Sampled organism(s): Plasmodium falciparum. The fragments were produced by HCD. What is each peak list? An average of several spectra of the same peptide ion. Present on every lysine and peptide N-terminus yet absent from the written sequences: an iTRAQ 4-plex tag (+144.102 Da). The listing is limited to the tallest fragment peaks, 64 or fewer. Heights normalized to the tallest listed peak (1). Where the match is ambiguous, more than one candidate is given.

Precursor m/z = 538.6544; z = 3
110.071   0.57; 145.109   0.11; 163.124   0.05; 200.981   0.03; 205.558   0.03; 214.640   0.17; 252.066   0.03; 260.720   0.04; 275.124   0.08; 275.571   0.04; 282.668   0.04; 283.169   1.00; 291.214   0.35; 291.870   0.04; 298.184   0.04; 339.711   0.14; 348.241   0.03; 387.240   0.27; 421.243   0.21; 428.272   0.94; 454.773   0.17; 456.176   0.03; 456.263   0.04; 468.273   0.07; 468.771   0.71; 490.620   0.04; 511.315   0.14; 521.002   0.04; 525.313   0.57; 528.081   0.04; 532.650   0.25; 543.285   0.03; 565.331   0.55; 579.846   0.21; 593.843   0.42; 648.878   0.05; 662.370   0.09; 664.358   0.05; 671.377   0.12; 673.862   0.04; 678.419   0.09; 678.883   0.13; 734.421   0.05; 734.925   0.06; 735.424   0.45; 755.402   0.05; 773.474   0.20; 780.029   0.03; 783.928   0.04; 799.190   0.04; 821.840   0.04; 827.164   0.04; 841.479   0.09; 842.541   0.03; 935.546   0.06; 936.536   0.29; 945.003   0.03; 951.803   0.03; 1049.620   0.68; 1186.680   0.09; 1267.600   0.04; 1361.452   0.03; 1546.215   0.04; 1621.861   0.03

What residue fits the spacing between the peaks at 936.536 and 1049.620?
The interval measures 113.084 and matches leucine or isoleucine (L/I), residue mass 113.084.

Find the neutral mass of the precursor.
Taking the proton mass 1.00728 off the m/z and then multiplying by 3 gives 1612.941 Da.

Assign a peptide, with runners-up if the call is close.
IKNEYIHHK [0.99]

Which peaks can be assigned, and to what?
immonium H = 110.071; intact tag = 145.109; y2++ = 214.640; internal-HH = 275.124; y3++ = 283.169; y1 = 291.214; y4++ = 339.711; b4++ = 387.240; y5++ = 421.243; y2 = 428.272; b5++ = 468.771; b6++ = 525.313; precursor-H2O+++ = 532.650; y3 = 565.331; b7++ = 593.843; b8++ = 662.370; y4 = 678.419; y8++ = 678.883; b4 = 773.474; y5 = 841.479; b5 = 936.536; b6 = 1049.620; b7 = 1186.680

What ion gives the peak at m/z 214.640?
m/z: 214.640 | Ion: y2++ | Description: the last 2 residues (HK), charge 2+